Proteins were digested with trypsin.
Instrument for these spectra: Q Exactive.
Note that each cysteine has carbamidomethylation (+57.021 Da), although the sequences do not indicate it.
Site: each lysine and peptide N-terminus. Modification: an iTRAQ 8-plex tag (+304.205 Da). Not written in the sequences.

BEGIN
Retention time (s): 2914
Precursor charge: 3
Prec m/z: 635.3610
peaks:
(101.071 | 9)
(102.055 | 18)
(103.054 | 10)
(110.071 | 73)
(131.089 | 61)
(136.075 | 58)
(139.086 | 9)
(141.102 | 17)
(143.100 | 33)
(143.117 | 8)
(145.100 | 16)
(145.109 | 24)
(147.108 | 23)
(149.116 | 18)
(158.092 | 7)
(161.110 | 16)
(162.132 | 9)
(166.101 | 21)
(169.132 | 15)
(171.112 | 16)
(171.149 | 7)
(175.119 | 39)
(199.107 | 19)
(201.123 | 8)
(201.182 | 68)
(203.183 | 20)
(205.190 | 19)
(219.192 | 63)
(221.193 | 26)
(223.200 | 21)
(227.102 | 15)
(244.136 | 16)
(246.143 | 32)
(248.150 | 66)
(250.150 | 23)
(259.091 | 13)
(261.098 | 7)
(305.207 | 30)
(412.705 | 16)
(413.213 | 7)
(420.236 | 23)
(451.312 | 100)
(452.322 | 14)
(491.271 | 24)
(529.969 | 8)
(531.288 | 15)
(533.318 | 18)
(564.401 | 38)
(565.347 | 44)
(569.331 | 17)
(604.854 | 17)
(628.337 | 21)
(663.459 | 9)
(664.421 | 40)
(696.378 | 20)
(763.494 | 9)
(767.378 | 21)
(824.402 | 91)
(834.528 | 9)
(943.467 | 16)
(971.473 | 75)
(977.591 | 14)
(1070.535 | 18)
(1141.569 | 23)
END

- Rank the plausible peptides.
  GEFEGFVAVVNK
Match confidence: 99%

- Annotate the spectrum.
  y1+ = 451.312, b5+ = 824.402, b6+ = 971.473, y2+ = 565.347, y3+ = 664.421, tag ion = 305.207, b2+ = 491.271, b8+ = 1141.569, b4+ = 767.378, immonium E = 102.055, b7+ = 1070.535, a6+ = 943.467, y4+ = 763.494, y5+ = 834.528